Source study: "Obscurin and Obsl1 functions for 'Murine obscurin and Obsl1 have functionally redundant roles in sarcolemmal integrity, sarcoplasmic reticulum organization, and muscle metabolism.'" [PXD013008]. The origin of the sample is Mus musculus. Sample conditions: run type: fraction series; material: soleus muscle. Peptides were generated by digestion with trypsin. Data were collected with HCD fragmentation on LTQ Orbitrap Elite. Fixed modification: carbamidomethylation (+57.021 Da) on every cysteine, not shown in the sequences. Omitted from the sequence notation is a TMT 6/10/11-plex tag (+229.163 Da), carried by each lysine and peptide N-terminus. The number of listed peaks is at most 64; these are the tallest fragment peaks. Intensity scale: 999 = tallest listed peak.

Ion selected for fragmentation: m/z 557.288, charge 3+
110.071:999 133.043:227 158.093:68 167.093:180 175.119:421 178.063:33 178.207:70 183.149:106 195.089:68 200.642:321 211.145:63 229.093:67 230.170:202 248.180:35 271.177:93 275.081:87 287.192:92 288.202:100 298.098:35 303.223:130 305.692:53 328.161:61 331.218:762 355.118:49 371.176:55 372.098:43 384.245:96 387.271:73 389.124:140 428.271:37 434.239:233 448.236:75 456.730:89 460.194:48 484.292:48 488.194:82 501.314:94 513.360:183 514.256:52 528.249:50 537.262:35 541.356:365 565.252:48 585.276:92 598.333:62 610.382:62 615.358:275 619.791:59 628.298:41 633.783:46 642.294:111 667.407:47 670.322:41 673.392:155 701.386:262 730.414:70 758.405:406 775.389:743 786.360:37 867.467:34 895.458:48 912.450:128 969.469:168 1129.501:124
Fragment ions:
110.071: immonium H
331.218: b1
775.389: y6
175.119: y1
758.405: b5
541.356: b3
615.358: y5
701.386: b4
133.043: immonium C(cam)
230.170: cleaved tag
513.360: a3
167.093: int(GH-CO)
969.469: y8
673.392: a4
389.124: int(CNN)
303.223: a1
912.450: y7
1129.501: y9
642.294: b9 2+
183.149: int(PL-CO)
288.202: y2
501.314: y4
271.177: y2-NH3
585.276: b8 2+
456.730: y7 2+
275.081: int(CN)
488.194: int(CNNV)
448.236: b6 2+
387.271: y3
730.414: a5
158.093: y1-NH3
195.089: int(GH)
229.093: int(NN)
211.145: int(PL)
598.333: y5-NH3
328.161: int(NNV)
371.176: int(PLC)
528.249: b7 2+
355.118: int(CGH)
565.252: y9 2+
895.458: b6
484.292: y4-NH3
633.783: b9-NH3 2+
670.322: y11 2+
428.271: b2
298.098: int(HC)
867.467: a6
Likeliest peptide: TPLCGHCNNVIR
Match probability: 0.99
Other contenders: none found
Modified residues: only the fixed ones | Bond coverage: 11 of 11 | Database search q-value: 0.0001 | Source protein: LIM domain-binding protein 3 (Ldb3, Q9JKS4) | Measured neutral mass: 1668.842 Da | Order not shown by the fragments: none